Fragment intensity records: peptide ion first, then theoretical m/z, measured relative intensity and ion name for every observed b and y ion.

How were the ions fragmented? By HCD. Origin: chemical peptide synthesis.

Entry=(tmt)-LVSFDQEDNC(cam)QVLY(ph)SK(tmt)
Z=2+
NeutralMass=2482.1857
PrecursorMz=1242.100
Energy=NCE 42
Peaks
> mz = 343.25 | ab = 999 | id = b1
> mz = 376.28 | ab = 300 | id = y1
> mz = 442.32 | ab = 519 | id = b2
> mz = 463.31 | ab = 300 | id = y2
> mz = 529.35 | ab = 330 | id = b3
> mz = 676.42 | ab = 80 | id = b4
> mz = 706.34 | ab = 140 | id = y3
> mz = 791.45 | ab = 480 | id = b5
> mz = 819.42 | ab = 140 | id = y4
> mz = 918.49 | ab = 70 | id = y5
> mz = 919.51 | ab = 100 | id = b6
> mz = 1048.55 | ab = 90 | id = b7
> mz = 1163.58 | ab = 120 | id = b8
> mz = 1277.62 | ab = 40 | id = b9
> mz = 1437.65 | ab = 30 | id = b10
> mz = 1565.71 | ab = 30 | id = b11

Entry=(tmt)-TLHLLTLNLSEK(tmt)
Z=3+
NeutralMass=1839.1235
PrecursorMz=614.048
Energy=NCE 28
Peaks
> mz = 291.18 | ab = 285 | id = b3^2+
> mz = 347.73 | ab = 604 | id = b4^2+
> mz = 353.22 | ab = 11 | id = y4^2+
> mz = 376.28 | ab = 230 | id = y1
> mz = 404.27 | ab = 384 | id = b5^2+
> mz = 410.24 | ab = 22 | id = y5^2+
> mz = 444.30 | ab = 44 | id = b2
> mz = 454.79 | ab = 659 | id = b6^2+
> mz = 466.78 | ab = 22 | id = y6^2+
> mz = 505.32 | ab = 318 | id = y2
> mz = 511.33 | ab = 176 | id = b7^2+
> mz = 517.31 | ab = 11 | id = y7^2+
> mz = 568.36 | ab = 999 | id = b8^2+
> mz = 581.36 | ab = 209 | id = b3
> mz = 592.35 | ab = 988 | id = y3
> mz = 624.90 | ab = 494 | id = b9^2+
> mz = 668.41 | ab = 77 | id = b10^2+
> mz = 694.44 | ab = 99 | id = b4
> mz = 705.43 | ab = 241 | id = y4
> mz = 732.93 | ab = 22 | id = b11^2+
> mz = 807.53 | ab = 77 | id = b5
> mz = 819.48 | ab = 329 | id = y5
> mz = 908.58 | ab = 33 | id = b6
> mz = 932.56 | ab = 88 | id = y6
> mz = 1021.66 | ab = 11 | id = b7
> mz = 1033.61 | ab = 88 | id = y7
> mz = 1146.69 | ab = 22 | id = y8

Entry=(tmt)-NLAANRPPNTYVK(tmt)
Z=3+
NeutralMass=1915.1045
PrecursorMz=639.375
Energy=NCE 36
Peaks
> mz = 344.21 | ab = 628 | id = b1
> mz = 376.28 | ab = 845 | id = y1
> mz = 435.26 | ab = 807 | id = b6^2+
> mz = 457.30 | ab = 448 | id = b2
> mz = 475.34 | ab = 371 | id = y2
> mz = 475.78 | ab = 154 | id = y6^2+
> mz = 524.31 | ab = 999 | id = y7^2+
> mz = 528.33 | ab = 538 | id = b3
> mz = 589.34 | ab = 128 | id = b9^2+
> mz = 599.37 | ab = 384 | id = b4
> mz = 602.36 | ab = 51 | id = y8^2+
> mz = 638.41 | ab = 333 | id = y3
> mz = 659.38 | ab = 102 | id = y9^2+
> mz = 694.90 | ab = 282 | id = y10^2+
> mz = 713.41 | ab = 282 | id = b5
> mz = 721.39 | ab = 295 | id = b11^2+
> mz = 730.41 | ab = 781 | id = y11^2+
> mz = 739.46 | ab = 320 | id = y4
> mz = 770.93 | ab = 307 | id = b12^2+
> mz = 786.96 | ab = 435 | id = y12^2+
> mz = 853.50 | ab = 487 | id = y5
> mz = 869.52 | ab = 179 | id = b6
> mz = 950.55 | ab = 346 | id = y6
> mz = 1047.60 | ab = 871 | id = y7

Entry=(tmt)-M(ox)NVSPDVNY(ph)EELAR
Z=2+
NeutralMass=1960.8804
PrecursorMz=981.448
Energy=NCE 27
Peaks
> mz = 175.12 | ab = 789 | id = y1
> mz = 246.16 | ab = 260 | id = y2
> mz = 359.24 | ab = 440 | id = y3
> mz = 377.21 | ab = 519 | id = b1
> mz = 488.28 | ab = 360 | id = y4
> mz = 491.25 | ab = 340 | id = b2
> mz = 590.32 | ab = 999 | id = b3
> mz = 617.33 | ab = 70 | id = y5
> mz = 643.28 | ab = 30 | id = y10^2+
> mz = 677.35 | ab = 929 | id = b4
> mz = 774.40 | ab = 30 | id = b5
> mz = 860.35 | ab = 60 | id = y6
> mz = 889.43 | ab = 659 | id = b6
> mz = 988.50 | ab = 170 | id = b7
> mz = 1073.47 | ab = 689 | id = y8
> mz = 1102.54 | ab = 50 | id = b8
> mz = 1285.55 | ab = 470 | id = y10
> mz = 1372.58 | ab = 310 | id = y11
> mz = 1471.65 | ab = 60 | id = y12
> mz = 1474.61 | ab = 40 | id = b10
> mz = 1585.69 | ab = 70 | id = y13
> mz = 1603.65 | ab = 30 | id = b11

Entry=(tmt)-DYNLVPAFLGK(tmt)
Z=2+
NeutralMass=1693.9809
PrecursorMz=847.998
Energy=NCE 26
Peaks
> mz = 345.20 | ab = 90 | id = b1
> mz = 376.28 | ab = 40 | id = y1
> mz = 433.30 | ab = 130 | id = y2
> mz = 508.26 | ab = 60 | id = b2
> mz = 546.38 | ab = 70 | id = y3
> mz = 622.30 | ab = 90 | id = b3
> mz = 693.45 | ab = 40 | id = y4
> mz = 735.39 | ab = 270 | id = b4
> mz = 764.49 | ab = 20 | id = y5
> mz = 834.46 | ab = 939 | id = b5
> mz = 861.54 | ab = 999 | id = y6
> mz = 960.61 | ab = 130 | id = y7
> mz = 1002.55 | ab = 30 | id = b7
> mz = 1073.69 | ab = 40 | id = y8
> mz = 1149.61 | ab = 40 | id = b8
> mz = 1187.73 | ab = 40 | id = y9
> mz = 1262.70 | ab = 40 | id = b9
> mz = 1319.72 | ab = 10 | id = b10
> mz = 1350.80 | ab = 40 | id = y10